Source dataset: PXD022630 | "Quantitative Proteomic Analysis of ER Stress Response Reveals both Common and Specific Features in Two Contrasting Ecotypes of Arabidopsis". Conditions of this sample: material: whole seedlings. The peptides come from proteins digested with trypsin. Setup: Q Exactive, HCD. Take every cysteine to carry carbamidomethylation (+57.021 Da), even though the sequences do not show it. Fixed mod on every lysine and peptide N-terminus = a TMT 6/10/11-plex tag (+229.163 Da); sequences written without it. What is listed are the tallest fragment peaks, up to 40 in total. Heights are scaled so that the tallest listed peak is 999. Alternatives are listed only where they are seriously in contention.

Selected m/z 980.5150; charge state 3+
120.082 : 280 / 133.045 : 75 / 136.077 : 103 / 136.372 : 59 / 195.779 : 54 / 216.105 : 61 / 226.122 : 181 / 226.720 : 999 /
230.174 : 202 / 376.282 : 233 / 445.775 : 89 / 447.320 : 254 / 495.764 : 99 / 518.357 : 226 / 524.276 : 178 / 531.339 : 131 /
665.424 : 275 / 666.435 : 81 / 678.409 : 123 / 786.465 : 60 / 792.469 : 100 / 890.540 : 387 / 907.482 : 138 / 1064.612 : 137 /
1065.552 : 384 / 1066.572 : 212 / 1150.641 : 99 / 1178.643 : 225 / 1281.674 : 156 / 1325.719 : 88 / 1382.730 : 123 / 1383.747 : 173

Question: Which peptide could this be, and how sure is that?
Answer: TSIFNDTGLFGIYGCSSPQFAAK (99%)

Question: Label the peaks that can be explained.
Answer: 120.082 is imm F; 133.045 is imm C(cam); 136.077 is imm Y; 226.122 is int PQ; 230.174 is cleaved tag; 376.282 is y1; 445.775 is y6^2; 447.320 is y2; 518.357 is y3; 531.339 is b3; 665.424 is y4; 666.435 is y4+i; 678.409 is b4; 792.469 is b5; 890.540 is y6; 907.482 is b6; 1064.612 is y8; 1065.552 is b8; 1066.572 is b8+i; 1150.641 is a9; 1178.643 is b9; 1281.674 is y10; 1325.719 is b10; 1382.730 is b11; 1383.747 is b11+i